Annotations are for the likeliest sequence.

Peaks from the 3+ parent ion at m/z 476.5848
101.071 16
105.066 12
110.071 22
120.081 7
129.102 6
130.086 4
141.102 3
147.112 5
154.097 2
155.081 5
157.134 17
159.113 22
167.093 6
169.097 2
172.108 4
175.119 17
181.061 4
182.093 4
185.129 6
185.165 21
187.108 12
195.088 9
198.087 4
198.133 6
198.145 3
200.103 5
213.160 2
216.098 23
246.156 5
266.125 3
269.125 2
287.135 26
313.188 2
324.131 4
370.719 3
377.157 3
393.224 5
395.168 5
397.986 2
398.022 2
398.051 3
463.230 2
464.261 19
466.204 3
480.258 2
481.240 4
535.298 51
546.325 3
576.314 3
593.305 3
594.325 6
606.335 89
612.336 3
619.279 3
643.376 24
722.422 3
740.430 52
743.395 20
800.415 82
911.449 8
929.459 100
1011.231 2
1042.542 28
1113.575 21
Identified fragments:
- 175.119: y1
- 246.156: y2
- 393.224: y3
- 464.261: y4
- 535.298: y5
- 606.335: y6
- 743.395: y7
- 800.415: y8
- 929.459: y9
- 1042.542: y10
- 1113.575: y11
- 187.108: b2
- 911.449: y9-H2O
- 169.097: b2-H2O
- 159.113: a2
- 157.134: internal AI-CO
- 167.093: internal GH-CO
- 172.108: internal QA-CO
- 185.129: internal AI
- 195.088: internal GH
- 198.087: internal SQ-H2O
- 200.103: internal QA
- 216.098: internal SQ
- 266.125: internal GHA
- 269.125: internal SQA-H2O
- 287.135: internal SQA
- 313.188: internal QAI
- 324.131: internal EGH
- 395.168: internal EGHA
- 101.071: immonium Q
- 110.071: immonium H
- 120.081: immonium F
Best match: VSQAIEGHAAAFAR - secure
Formula: C62H98N20O19; Intensity explained: 76%; Bond coverage: 12 of 13; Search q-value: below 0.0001; Measured neutral mass: 1426.733 Da; Order taken from the database: V1-S2

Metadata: The sample material stems from Schistosoma mansoni. Recorded for this sample: material: esophageal fragment; time: adult, 45 days after mouse infection. Proteolysis was carried out with trypsin.